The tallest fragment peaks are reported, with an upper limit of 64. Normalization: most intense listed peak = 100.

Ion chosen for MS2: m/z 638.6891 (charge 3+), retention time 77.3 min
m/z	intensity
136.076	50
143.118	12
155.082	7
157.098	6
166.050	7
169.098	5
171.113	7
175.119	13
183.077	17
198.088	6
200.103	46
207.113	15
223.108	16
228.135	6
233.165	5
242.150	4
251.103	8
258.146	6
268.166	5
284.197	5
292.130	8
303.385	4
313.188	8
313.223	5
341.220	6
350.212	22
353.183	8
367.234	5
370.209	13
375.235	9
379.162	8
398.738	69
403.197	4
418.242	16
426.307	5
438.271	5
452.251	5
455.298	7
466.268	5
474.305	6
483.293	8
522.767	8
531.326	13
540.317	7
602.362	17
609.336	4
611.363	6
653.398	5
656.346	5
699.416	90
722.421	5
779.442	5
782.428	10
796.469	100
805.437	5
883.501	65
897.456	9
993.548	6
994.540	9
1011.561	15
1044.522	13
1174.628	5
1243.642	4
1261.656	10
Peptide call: AQLGIGISYQSPPAISGVR [0.99]
Elemental formula: C85H140N24O26
Monoisotopic mass: 1913.0371 Da
Backbone bonds with an ion: 15 of 18
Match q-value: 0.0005
Peak annotations: imm(Y) at 136.076, int(LG-CO) at 143.118, int(GV) at 157.098, int(PA) at 169.098, int(LG) at 171.113, y1+ at 175.119, b2-NH3+ at 183.077, b2+ at 200.103, int(SY-CO) at 223.108, int(GIG) at 228.135, int(QL) at 242.150, int(SY) at 251.103, int(GIS) at 258.146, int(LGI) at 284.197, int(YQ) at 292.130, b3+ at 313.188, int(LGIG) at 341.220, y7++ at 350.212, b4-NH3+ at 353.183, b4+ at 370.209, int(SYQ) at 379.162, y8++ at 398.738, y4+ at 418.242, a5+ at 455.298, b5-NH3+ at 466.268, b5+ at 483.293, y5+ at 531.326, b6+ at 540.317, y6+ at 602.362, b7+ at 653.398, y7+ at 699.416, b8-H2O+ at 722.421, y8-NH3+ at 779.442, y8+ at 796.469, y9+ at 883.501, y10-H2O+ at 993.548, y10-NH3+ at 994.540, y10+ at 1011.561, y11+ at 1174.628, y12-H2O+ at 1243.642, y12+ at 1261.656

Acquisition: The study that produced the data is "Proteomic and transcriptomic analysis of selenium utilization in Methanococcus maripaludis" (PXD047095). The origin of the sample is Methanococcus maripaludis. Sample conditions: strain: JJ (DSM 2067); genome: CP026606; material: cells; medium: McSe medium. Proteolytic enzyme: trypsin. MS instrument: Q Exactive | fragmentation: HCD.